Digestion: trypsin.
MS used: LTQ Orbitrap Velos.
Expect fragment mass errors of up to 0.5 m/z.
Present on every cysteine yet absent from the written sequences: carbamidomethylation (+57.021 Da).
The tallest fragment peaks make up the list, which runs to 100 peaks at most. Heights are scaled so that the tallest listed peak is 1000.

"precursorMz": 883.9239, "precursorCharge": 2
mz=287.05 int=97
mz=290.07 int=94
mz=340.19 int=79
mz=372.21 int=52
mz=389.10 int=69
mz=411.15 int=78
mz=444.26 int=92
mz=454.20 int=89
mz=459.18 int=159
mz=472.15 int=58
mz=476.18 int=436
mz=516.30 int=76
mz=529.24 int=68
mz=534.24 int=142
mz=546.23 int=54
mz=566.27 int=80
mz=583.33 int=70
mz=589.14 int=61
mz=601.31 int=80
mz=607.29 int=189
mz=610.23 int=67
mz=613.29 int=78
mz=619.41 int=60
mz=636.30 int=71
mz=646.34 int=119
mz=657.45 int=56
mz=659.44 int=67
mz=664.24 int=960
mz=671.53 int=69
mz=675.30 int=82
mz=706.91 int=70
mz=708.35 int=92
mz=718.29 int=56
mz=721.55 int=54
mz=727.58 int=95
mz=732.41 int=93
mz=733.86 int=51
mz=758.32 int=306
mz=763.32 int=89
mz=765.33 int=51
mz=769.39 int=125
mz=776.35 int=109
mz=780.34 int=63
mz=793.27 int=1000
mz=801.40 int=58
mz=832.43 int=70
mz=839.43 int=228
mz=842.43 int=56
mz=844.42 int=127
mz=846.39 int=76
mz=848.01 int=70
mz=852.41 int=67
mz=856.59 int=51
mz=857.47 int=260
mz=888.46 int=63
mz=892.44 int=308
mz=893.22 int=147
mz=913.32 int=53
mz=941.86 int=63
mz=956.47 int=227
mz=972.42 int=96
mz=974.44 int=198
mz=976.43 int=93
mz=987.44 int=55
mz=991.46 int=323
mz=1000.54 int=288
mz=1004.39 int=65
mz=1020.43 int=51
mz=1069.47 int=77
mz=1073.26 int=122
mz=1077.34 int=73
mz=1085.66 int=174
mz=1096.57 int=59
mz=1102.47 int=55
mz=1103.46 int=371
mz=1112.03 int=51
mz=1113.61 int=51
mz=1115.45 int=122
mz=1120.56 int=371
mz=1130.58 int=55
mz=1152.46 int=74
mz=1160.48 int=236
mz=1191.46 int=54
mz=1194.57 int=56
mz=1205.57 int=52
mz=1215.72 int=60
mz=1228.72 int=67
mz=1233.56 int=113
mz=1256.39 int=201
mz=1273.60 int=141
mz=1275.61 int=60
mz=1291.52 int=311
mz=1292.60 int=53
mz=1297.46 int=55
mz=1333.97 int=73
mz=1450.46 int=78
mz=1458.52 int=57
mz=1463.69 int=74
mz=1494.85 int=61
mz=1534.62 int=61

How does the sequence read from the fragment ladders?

Converting the precursor at m/z 883.9239 (2+) to neutral mass gives 1765.833 Da.

The y ions, taken from the C-terminus, build up from water plus a proton (19.018):
y2 290.07: +271.05 = possibly D + R (order not shown)
y3 389.10: +99.03 = V
y4 476.18: +87.08 = S
y5 607.29: +131.11 = M
y6 664.24: +56.95 = G
y7 793.27: +129.03 = E
y8 892.44: +99.17 = V
y9 991.46: +99.02 = V
y10 1120.56: +129.10 = E
y11 1233.56: +113.00 = L/I
y13 1463.69: +230.13 = possibly D + D, or E + T, or M + V (order not shown)
y14 1534.62: +70.93 = A
The whole peptide (MH+) lies 232.22 above the last y ion, matching possibly M + T (order not shown)

Here is the b series, read from the N-terminus and starting from a proton (1.007):
b ion 534.24: +533.23 = a gap (residues unknown)
b ion 776.35: +242.11 = possibly E + L/I, or K/Q + N (order not shown)
b ion 974.44: +198.09 = possibly P + T, or V + V (order not shown)
b ion 1103.46: +129.02 = E
b ion 1160.48: +57.02 = G
b ion 1291.52: +131.04 = M

Partial sequence: (232.22 Da)A(230.13 Da)LEVVEGMSV(271.05 Da). L is written for L/I.

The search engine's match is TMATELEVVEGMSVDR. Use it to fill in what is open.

TM weighs 232.088, for the gap of 232.22.
TE weighs 230.090, for the gap of 230.13.
DR weighs 271.128, for the gap of 271.05.
The peptide's calculated mass is 1765.823 Da.

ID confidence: very high, 99%
Assigned peaks:
287.05: b3-NH3
290.07: y2
372.21: y3-NH3
389.10: y3
459.18: y4-NH3
476.18: y4
516.30: b5-H2O
534.24: b5
589.14: y5-H2O
607.29: y5
646.34: y6-H2O
664.24: y6
732.41: y13(2+)
758.32: b7-H2O
776.35: b7
793.27: y7
892.44: y8
956.47: b9-H2O
974.44: b9
991.46: y9
1102.47: y10-H2O
1103.46: b10
1120.56: y10
1160.48: b11
1233.56: y11
1273.60: b12-H2O
1291.52: b12
1292.60: b12 isotope
1463.69: y13
1534.62: y14